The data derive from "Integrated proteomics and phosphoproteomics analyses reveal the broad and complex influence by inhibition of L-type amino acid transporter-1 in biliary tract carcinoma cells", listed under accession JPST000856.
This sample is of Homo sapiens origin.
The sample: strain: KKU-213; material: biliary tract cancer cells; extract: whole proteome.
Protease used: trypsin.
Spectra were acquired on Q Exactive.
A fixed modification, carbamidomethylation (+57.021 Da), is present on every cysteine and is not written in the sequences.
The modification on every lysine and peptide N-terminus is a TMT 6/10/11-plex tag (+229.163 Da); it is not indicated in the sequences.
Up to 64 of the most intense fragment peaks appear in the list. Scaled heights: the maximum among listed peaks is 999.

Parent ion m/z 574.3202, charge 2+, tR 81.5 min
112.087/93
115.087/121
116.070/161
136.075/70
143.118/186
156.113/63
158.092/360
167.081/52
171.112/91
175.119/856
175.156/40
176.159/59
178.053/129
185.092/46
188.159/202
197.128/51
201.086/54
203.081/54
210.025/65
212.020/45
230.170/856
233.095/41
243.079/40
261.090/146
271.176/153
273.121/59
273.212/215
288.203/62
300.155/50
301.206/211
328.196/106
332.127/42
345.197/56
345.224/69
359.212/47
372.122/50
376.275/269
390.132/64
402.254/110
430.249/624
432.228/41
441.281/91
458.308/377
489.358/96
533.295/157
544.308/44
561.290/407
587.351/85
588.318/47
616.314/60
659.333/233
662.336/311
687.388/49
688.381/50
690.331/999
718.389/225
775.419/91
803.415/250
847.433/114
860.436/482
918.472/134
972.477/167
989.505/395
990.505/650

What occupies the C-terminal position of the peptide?
Arginine [R].

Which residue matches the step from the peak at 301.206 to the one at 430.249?
The gap amounts to 129.043; the matching residue is glutamate (E) at residue mass 129.043.

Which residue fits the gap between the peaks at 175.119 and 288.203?
It works out to 113.084, which fits leucine or isoleucine (L/I) (residue mass 113.084).

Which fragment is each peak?
690.33 = b4, 175.12 = y1, 230.17 = intact tag, 430.25 = b2, 860.44 = b6, 561.29 = b3, 458.31 = y4, 158.09 = y1-NH3, 662.34 = a4, 803.42 = b5, 718.39 = y6, 273.21 = a1, 301.21 = b1, 143.12 = internal LG-CO, 533.30 = a3, 271.18 = y2-NH3, 261.09 = internal EM, 847.43 = y7, 402.25 = a2, 328.20 = y3-NH3, 112.09 = imm(R-NH3), 775.42 = a5, 171.11 = internal LG, 441.28 = y4-NH3, 587.35 = y5, 345.22 = y3, 390.13 = internal EME, 288.20 = y2, 372.12 = internal EME-H2O, 300.16 = internal ELG, 233.10 = internal EM-CO, 243.08 = internal EM-H2O

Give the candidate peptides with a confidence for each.
AEMELGLR
Match confidence: 99%
Could also be: -

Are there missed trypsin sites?
None were missed.

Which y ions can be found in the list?
y1, y2, y3, y4, y5, y6 and y7.

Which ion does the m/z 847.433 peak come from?
That's y7 at m/z 847.433, in other words the last 7 residues (EMELGLR), charge 1+.